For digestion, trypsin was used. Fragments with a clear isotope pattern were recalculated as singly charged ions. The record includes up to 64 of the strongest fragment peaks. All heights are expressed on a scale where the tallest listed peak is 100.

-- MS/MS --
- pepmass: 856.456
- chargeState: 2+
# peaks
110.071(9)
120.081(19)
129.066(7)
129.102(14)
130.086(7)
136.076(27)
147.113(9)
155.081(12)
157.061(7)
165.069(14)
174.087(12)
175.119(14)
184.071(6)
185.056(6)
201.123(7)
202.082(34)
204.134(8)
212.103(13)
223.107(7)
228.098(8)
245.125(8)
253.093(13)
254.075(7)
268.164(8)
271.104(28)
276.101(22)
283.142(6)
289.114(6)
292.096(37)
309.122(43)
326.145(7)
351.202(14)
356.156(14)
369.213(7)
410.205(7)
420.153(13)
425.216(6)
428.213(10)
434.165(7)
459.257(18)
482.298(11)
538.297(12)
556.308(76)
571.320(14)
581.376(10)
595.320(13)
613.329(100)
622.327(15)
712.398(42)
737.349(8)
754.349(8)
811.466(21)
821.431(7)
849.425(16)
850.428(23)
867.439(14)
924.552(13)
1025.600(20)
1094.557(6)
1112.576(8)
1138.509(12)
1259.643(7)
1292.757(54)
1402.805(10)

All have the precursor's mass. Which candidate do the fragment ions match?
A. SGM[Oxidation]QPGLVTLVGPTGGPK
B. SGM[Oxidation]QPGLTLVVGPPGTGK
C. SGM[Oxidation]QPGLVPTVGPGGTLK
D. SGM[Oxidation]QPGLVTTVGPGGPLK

B, that is, SGM[Oxidation]QPGLTLVVGPPGTGK. Ion types: b and y; matched: 9 for A, 12 for B, 5 for C and 5 for D.

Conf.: firm
Annotation:
m/z 613.329: y7
m/z 556.308: y6
m/z 1292.757: y14
m/z 712.398: y8
m/z 292.096: b3
m/z 276.101: int(M[Oxidation]Q)
m/z 811.466: y9
m/z 1025.600: y11
m/z 459.257: y5
m/z 351.202: int(VGPP)
m/z 356.156: b4-64
m/z 129.102: y1-18
m/z 420.153: b4
m/z 595.320: y7-18
m/z 924.552: y10
m/z 155.081: int(PG)
m/z 538.297: y6-18
m/z 482.298: int(PGLTL)
m/z 1402.805: y15-18
m/z 147.113: y1
m/z 268.164: int(PGL)
m/z 204.134: y2
m/z 228.098: b3-64
m/z 410.205: int(PPGTG)
m/z 369.213: int(PGLT)
m/z 130.086: y1-17
m/z 283.142: int(QPG)